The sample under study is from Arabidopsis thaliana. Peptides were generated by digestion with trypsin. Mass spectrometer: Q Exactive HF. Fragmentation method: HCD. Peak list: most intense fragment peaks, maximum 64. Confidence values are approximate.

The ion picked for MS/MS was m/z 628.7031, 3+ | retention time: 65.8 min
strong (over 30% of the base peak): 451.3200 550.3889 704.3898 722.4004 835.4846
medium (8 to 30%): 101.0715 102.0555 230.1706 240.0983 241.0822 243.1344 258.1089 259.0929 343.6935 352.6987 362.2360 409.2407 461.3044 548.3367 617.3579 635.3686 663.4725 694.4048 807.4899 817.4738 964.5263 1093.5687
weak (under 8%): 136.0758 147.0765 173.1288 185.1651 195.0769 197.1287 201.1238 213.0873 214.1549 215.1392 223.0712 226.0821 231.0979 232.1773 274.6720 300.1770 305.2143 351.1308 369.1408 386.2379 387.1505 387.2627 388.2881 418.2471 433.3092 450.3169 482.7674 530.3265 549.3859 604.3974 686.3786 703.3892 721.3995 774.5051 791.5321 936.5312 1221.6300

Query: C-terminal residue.
Lysine, written K.

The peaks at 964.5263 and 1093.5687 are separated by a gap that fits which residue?
The interval measures 129.0424 and matches glutamate (E), residue mass 129.0426.

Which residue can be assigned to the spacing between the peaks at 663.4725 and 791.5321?
Here the gap is 128.0596, a match for glutamine (Q) with its residue mass of 128.0586.

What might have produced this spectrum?
1. (tmtpro)-GVSSSLEEQLVK(tmtpro): 0.99

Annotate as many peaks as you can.
101.0715 -> Imm-Q | 102.0555 -> Imm-E | 173.1288 -> int. SL-CO | 201.1238 -> int. SL | 215.1392 -> int. LE-CO | 231.0979 -> int. EE-CO | 240.0983 -> int. EQ-H2O | 241.0822 -> int. EE-H2O | 243.1344 -> int. LE | 258.1089 -> int. EQ | 259.0929 -> int. EE | 305.2143 -> whole tag | 362.2360 -> b1 | 369.1408 -> int. EEQ-H2O | 387.1505 -> int. EEQ | 433.3092 -> a2 | 451.3200 -> y1 | 461.3044 -> b2 | 530.3265 -> b3-H2O | 548.3367 -> b3 | 550.3889 -> y2 | 617.3579 -> b4-H2O | 635.3686 -> b4 | 663.4725 -> y3 | 694.4048 -> a5 | 704.3898 -> b5-H2O | 722.4004 -> b5 | 774.5051 -> y4-NH3 | 791.5321 -> y4 | 807.4899 -> a6 | 817.4738 -> b6-H2O | 835.4846 -> b6 | 936.5312 -> a7 | 964.5263 -> b7 | 1093.5687 -> b8 | 1221.6300 -> b9

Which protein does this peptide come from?
At5g45170 (At5g45170, Q6NMA9), residues 246 to 257; the same sequence is also encoded elsewhere (other genes: 3).

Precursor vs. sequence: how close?
Calc. m/z 628.7026, error +0.7 ppm.

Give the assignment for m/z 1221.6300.
Peak m/z 1221.6300 -> b9: the first 9 residues (GVSSSLEEQ), charge 1+.

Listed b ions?
b1, b2, b3, b4, b5, b6, b7, b8 and b9.